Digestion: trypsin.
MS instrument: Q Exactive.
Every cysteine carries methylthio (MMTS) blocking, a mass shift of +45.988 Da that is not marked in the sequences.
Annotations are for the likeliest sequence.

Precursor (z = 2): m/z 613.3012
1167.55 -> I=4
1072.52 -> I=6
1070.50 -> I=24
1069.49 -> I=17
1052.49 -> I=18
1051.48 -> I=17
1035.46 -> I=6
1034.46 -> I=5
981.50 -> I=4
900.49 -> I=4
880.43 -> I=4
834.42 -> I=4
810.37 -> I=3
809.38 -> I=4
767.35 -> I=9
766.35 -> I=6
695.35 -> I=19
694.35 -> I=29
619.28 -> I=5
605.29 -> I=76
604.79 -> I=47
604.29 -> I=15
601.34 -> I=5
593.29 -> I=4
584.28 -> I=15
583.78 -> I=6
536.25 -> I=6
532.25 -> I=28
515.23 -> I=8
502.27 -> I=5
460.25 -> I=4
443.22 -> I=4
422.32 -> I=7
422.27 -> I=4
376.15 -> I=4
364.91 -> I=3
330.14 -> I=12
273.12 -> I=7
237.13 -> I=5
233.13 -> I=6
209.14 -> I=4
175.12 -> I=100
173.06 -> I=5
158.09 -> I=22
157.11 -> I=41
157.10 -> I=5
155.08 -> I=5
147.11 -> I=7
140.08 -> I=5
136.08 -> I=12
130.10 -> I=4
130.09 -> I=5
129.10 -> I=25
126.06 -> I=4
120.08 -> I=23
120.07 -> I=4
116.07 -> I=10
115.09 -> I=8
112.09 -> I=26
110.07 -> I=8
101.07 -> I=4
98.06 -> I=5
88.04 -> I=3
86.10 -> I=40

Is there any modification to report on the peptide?
No reportable modification.

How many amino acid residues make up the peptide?
It has 10 residues.

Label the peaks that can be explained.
{"175.12": "y1 +R", "460.25": "y4 +LGD", "694.35": "y6 +SF", "809.38": "y7 +D", "1069.49": "y9 +PY", "532.25": "b4", "619.28": "b5 +S", "766.35": "b6 +F", "1051.48": "b9 +LGD", "157.11": "y1-H2O", "158.09": "y1-NH3", "273.12": "y2-NH3", "330.14": "y3-NH3", "443.22": "y4-NH3", "237.13": "b2-NH3", "515.23": "b4-NH3", "1034.46": "b9-NH3", "604.29": "parent-H2O++", "604.79": "parent-NH3++", "173.06": "int GD", "376.15": "int PYD", "86.10": "immonium L/I", "88.04": "immonium D", "112.09": "immonium R-NH3", "120.08": "immonium F", "136.08": "immonium Y", "1035.46": "b9-NH3 13C", "1052.49": "b9 13C"}

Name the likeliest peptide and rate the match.
RPYDSFLGDR
Conf.: 99%

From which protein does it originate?
Venom acid phosphatase Acph-1 isoform X1 (LOC103511891, A0A1S3D5S2), residues 126 to 135; number of other genes with the same peptide: 1.